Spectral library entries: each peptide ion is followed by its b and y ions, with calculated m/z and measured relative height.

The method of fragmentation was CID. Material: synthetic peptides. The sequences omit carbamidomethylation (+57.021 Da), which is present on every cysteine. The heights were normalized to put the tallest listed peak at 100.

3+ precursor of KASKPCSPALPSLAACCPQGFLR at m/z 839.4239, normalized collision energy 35
m_z=415.266 | i=2 | annotation=b4
m_z=464.239 | i=2 | annotation=b9^2
m_z=492.293 | i=5 | annotation=y4
m_z=512.319 | i=2 | annotation=b5
m_z=519.236 | i=5 | annotation=y8^2
m_z=520.781 | i=5 | annotation=b10^2
m_z=554.755 | i=4 | annotation=y9^2
m_z=569.308 | i=4 | annotation=b11^2
m_z=612.824 | i=2 | annotation=b12^2
m_z=620.352 | i=4 | annotation=y5
m_z=646.816 | i=4 | annotation=y11^2
m_z=669.366 | i=12 | annotation=b13^2
m_z=672.350 | i=5 | annotation=b6
m_z=690.332 | i=5 | annotation=y12^2
m_z=704.884 | i=25 | annotation=b14^2
m_z=717.404 | i=20 | annotation=y6
m_z=738.858 | i=20 | annotation=y13^2
m_z=740.403 | i=27 | annotation=b15^2
m_z=759.382 | i=11 | annotation=b7
m_z=795.400 | i=14 | annotation=y14^2
m_z=820.418 | i=100 | annotation=b16^2
m_z=830.919 | i=20 | annotation=y15^2
m_z=877.435 | i=14 | annotation=y7
m_z=879.445 | i=4 | annotation=y16^2
m_z=900.434 | i=16 | annotation=b17^2
m_z=1002.976 | i=2 | annotation=y18^2
m_z=1012.989 | i=5 | annotation=b19^2
m_z=1037.466 | i=16 | annotation=y8
m_z=1040.556 | i=16 | annotation=b10
m_z=1041.500 | i=12 | annotation=b20^2
m_z=1051.503 | i=5 | annotation=y19^2
m_z=1108.503 | i=14 | annotation=y9
m_z=1115.550 | i=9 | annotation=y20^2
m_z=1137.609 | i=4 | annotation=b11
m_z=1159.066 | i=4 | annotation=y21^2
m_z=1171.576 | i=7 | annotation=b22^2
m_z=1179.540 | i=9 | annotation=y10
m_z=1476.709 | i=4 | annotation=y13

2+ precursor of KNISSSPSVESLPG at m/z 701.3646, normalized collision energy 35
m_z=286.176 | i=1 | annotation=y3
m_z=443.261 | i=2 | annotation=b4
m_z=502.251 | i=6 | annotation=y5
m_z=515.264 | i=2 | annotation=b10^2
m_z=530.293 | i=18 | annotation=b5
m_z=558.780 | i=9 | annotation=b11^2
m_z=601.319 | i=17 | annotation=y6
m_z=615.322 | i=16 | annotation=b12^2
m_z=617.325 | i=35 | annotation=b6
m_z=663.849 | i=24 | annotation=b13^2
m_z=688.351 | i=1 | annotation=y7
m_z=714.378 | i=1 | annotation=b7
m_z=785.404 | i=30 | annotation=y8
m_z=801.410 | i=2 | annotation=b8
m_z=872.436 | i=17 | annotation=y9
m_z=900.479 | i=13 | annotation=b9
m_z=1029.521 | i=6 | annotation=b10
m_z=1046.500 | i=1 | annotation=y11
m_z=1116.553 | i=5 | annotation=b11
m_z=1229.637 | i=100 | annotation=b12

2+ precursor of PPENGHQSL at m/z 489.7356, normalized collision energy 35
m_z=195.113 | i=3 | annotation=b2
m_z=219.134 | i=8 | annotation=y2
m_z=316.643 | i=3 | annotation=b6^2
m_z=347.193 | i=9 | annotation=y3
m_z=380.672 | i=90 | annotation=b7^2
m_z=392.683 | i=4 | annotation=y7^2
m_z=424.188 | i=100 | annotation=b8^2
m_z=438.198 | i=3 | annotation=b4
m_z=441.209 | i=17 | annotation=y8^2
m_z=484.251 | i=3 | annotation=y4
m_z=632.279 | i=43 | annotation=b6
m_z=655.316 | i=3 | annotation=y6
m_z=760.337 | i=9 | annotation=b7
m_z=881.411 | i=4 | annotation=y8

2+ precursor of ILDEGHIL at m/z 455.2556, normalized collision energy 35
m_z=227.175 | i=33 | annotation=b2
m_z=245.186 | i=2 | annotation=y2
m_z=342.202 | i=7 | annotation=b3
m_z=389.708 | i=8 | annotation=b7^2
m_z=398.714 | i=2 | annotation=y7^2
m_z=439.266 | i=8 | annotation=y4
m_z=471.245 | i=2 | annotation=b4
m_z=568.309 | i=8 | annotation=y5
m_z=665.325 | i=5 | annotation=b6
m_z=683.336 | i=100 | annotation=y6
m_z=778.409 | i=3 | annotation=b7
m_z=796.420 | i=11 | annotation=y7

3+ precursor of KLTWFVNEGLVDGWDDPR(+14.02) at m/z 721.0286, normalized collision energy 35
m_z=286.187 | i=61 | annotation=y2
m_z=343.234 | i=3 | annotation=b3
m_z=351.664 | i=2 | annotation=y5^2
m_z=380.175 | i=1 | annotation=y6^2
m_z=401.214 | i=7 | annotation=y3
m_z=437.688 | i=6 | annotation=y7^2
m_z=487.222 | i=16 | annotation=y8^2
m_z=509.771 | i=2 | annotation=b8^2
m_z=516.241 | i=30 | annotation=y4
m_z=529.313 | i=8 | annotation=b4
m_z=538.282 | i=4 | annotation=b9^2
m_z=543.764 | i=2 | annotation=y9^2
m_z=572.275 | i=6 | annotation=y10^2
m_z=594.824 | i=28 | annotation=b10^2
m_z=636.796 | i=4 | annotation=y11^2
m_z=644.358 | i=47 | annotation=b11^2
m_z=676.382 | i=19 | annotation=b5
m_z=693.818 | i=9 | annotation=y12^2
m_z=702.321 | i=100 | annotation=y5
m_z=730.383 | i=3 | annotation=b13^2
m_z=743.352 | i=3 | annotation=y13^2
m_z=759.342 | i=38 | annotation=y6
m_z=775.450 | i=13 | annotation=b6
m_z=816.886 | i=3 | annotation=y14^2
m_z=823.422 | i=29 | annotation=b14^2
m_z=874.369 | i=73 | annotation=y7
m_z=880.936 | i=17 | annotation=b15^2
m_z=889.493 | i=3 | annotation=b7
m_z=909.926 | i=5 | annotation=y15^2
m_z=938.449 | i=93 | annotation=b16^2
m_z=960.450 | i=2 | annotation=y16^2
m_z=973.437 | i=18 | annotation=y8
m_z=986.976 | i=2 | annotation=b17^2
m_z=1016.992 | i=1 | annotation=y17^2
m_z=1018.536 | i=4 | annotation=b8
m_z=1075.557 | i=5 | annotation=b9
m_z=1143.543 | i=2 | annotation=y10
m_z=1188.641 | i=21 | annotation=b10
m_z=1287.710 | i=7 | annotation=b11
m_z=1402.737 | i=1 | annotation=b12
m_z=1459.758 | i=3 | annotation=b13

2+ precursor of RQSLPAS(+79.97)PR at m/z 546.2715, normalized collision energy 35
m_z=175.119 | i=8 | annotation=y1
m_z=255.607 | i=3 | annotation=y4^2
m_z=272.172 | i=100 | annotation=y2
m_z=285.167 | i=3 | annotation=b2
m_z=372.199 | i=1 | annotation=b3
m_z=439.170 | i=1 | annotation=y3
m_z=468.221 | i=1 | annotation=y8^2
m_z=485.283 | i=13 | annotation=b4
m_z=510.207 | i=1 | annotation=y4
m_z=582.336 | i=1 | annotation=b5
m_z=607.260 | i=11 | annotation=y5
m_z=653.373 | i=3 | annotation=b6
m_z=720.344 | i=1 | annotation=y6
m_z=807.376 | i=3 | annotation=y7
m_z=820.371 | i=3 | annotation=b7

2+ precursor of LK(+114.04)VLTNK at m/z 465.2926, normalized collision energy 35
m_z=147.113 | i=8 | annotation=y1
m_z=261.156 | i=3 | annotation=y2
m_z=284.694 | i=1 | annotation=b4^2
m_z=287.682 | i=1 | annotation=y5^2
m_z=356.229 | i=41 | annotation=b2
m_z=362.203 | i=6 | annotation=y3
m_z=392.240 | i=2 | annotation=b6^2
m_z=408.751 | i=44 | annotation=y6^2
m_z=455.298 | i=12 | annotation=b3
m_z=475.287 | i=4 | annotation=y4
m_z=568.382 | i=5 | annotation=b4
m_z=574.356 | i=100 | annotation=y5
m_z=669.429 | i=4 | annotation=b5
m_z=783.472 | i=27 | annotation=b6
m_z=816.494 | i=4 | annotation=y6

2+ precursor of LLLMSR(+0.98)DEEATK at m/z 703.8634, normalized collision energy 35
m_z=227.175 | i=23 | annotation=b2
m_z=248.160 | i=11 | annotation=y2
m_z=319.198 | i=16 | annotation=y3
m_z=340.259 | i=35 | annotation=b3
m_z=346.659 | i=31 | annotation=y6^2
m_z=358.212 | i=7 | annotation=b6^2
m_z=415.726 | i=2 | annotation=b7^2
m_z=448.240 | i=16 | annotation=y4
m_z=468.717 | i=3 | annotation=y8^2
m_z=471.300 | i=16 | annotation=b4
m_z=534.237 | i=15 | annotation=y9^2
m_z=558.332 | i=7 | annotation=b5
m_z=577.283 | i=10 | annotation=y5
m_z=580.287 | i=1 | annotation=b10^2
m_z=590.779 | i=100 | annotation=y10^2
m_z=630.811 | i=3 | annotation=b11^2
m_z=647.321 | i=10 | annotation=y11^2
m_z=692.310 | i=45 | annotation=y6
m_z=715.417 | i=4 | annotation=b6
m_z=830.444 | i=7 | annotation=b7
m_z=849.395 | i=22 | annotation=y7
m_z=936.427 | i=92 | annotation=y8
m_z=959.487 | i=7 | annotation=b8
m_z=1067.467 | i=63 | annotation=y9
m_z=1088.529 | i=12 | annotation=b9
m_z=1159.566 | i=17 | annotation=b10
m_z=1180.551 | i=44 | annotation=y10
m_z=1260.614 | i=35 | annotation=b11

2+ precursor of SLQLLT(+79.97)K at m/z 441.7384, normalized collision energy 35
m_z=147.113 | i=7 | annotation=y1
m_z=201.123 | i=76 | annotation=b2
m_z=277.651 | i=10 | annotation=y4^2
m_z=328.127 | i=30 | annotation=y2
m_z=329.182 | i=44 | annotation=b3
m_z=341.680 | i=46 | annotation=y5^2
m_z=398.222 | i=14 | annotation=y6^2
m_z=554.295 | i=100 | annotation=y4
m_z=555.350 | i=48 | annotation=b5
m_z=682.354 | i=49 | annotation=y5
m_z=736.364 | i=4 | annotation=b6

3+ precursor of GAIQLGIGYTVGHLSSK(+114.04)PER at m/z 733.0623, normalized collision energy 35
m_z=242.150 | i=8 | annotation=b3
m_z=370.208 | i=6 | annotation=b4
m_z=401.214 | i=6 | annotation=y3
m_z=465.754 | i=2 | annotation=y7^2
m_z=483.293 | i=18 | annotation=b5
m_z=534.283 | i=5 | annotation=y8^2
m_z=540.314 | i=6 | annotation=b6
m_z=562.794 | i=9 | annotation=y9^2
m_z=612.328 | i=7 | annotation=y10^2
m_z=634.343 | i=2 | annotation=b13^2
m_z=643.352 | i=3 | annotation=y4
m_z=653.398 | i=32 | annotation=b7
m_z=662.852 | i=10 | annotation=y11^2
m_z=690.885 | i=36 | annotation=b14^2
m_z=710.420 | i=7 | annotation=b8
m_z=744.384 | i=9 | annotation=y12^2
m_z=772.894 | i=49 | annotation=y13^2
m_z=817.416 | i=6 | annotation=y6
m_z=829.436 | i=18 | annotation=y14^2
m_z=857.947 | i=100 | annotation=y15^2
m_z=873.483 | i=2 | annotation=b9
m_z=898.986 | i=3 | annotation=b17^2
m_z=914.489 | i=49 | annotation=y16^2
m_z=930.500 | i=3 | annotation=y7
m_z=974.531 | i=1 | annotation=b10
m_z=978.518 | i=45 | annotation=y17^2
m_z=1012.034 | i=2 | annotation=b19^2
m_z=1035.061 | i=3 | annotation=y18^2
m_z=1073.599 | i=1 | annotation=b11

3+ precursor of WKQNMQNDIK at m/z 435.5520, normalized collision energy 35
m_z=130.602 | i=7 | annotation=y2^2
m_z=147.113 | i=16 | annotation=y1
m_z=158.094 | i=2 | annotation=b2^2
m_z=260.197 | i=100 | annotation=y2
m_z=309.166 | i=3 | annotation=y5^2
m_z=315.182 | i=4 | annotation=b2
m_z=344.665 | i=10 | annotation=b5^2
m_z=374.687 | i=5 | annotation=y6^2
m_z=375.224 | i=4 | annotation=y3
m_z=408.695 | i=9 | annotation=b6^2
m_z=443.240 | i=1 | annotation=b3
m_z=465.716 | i=1 | annotation=b7^2
m_z=489.267 | i=23 | annotation=y4
m_z=495.737 | i=5 | annotation=y8^2
m_z=523.230 | i=65 | annotation=b8^2
m_z=557.283 | i=7 | annotation=b4
m_z=559.785 | i=34 | annotation=y9^2
m_z=579.772 | i=4 | annotation=b9^2
m_z=617.325 | i=29 | annotation=y5
m_z=688.324 | i=3 | annotation=b5
m_z=748.366 | i=1 | annotation=y6
m_z=816.382 | i=1 | annotation=b6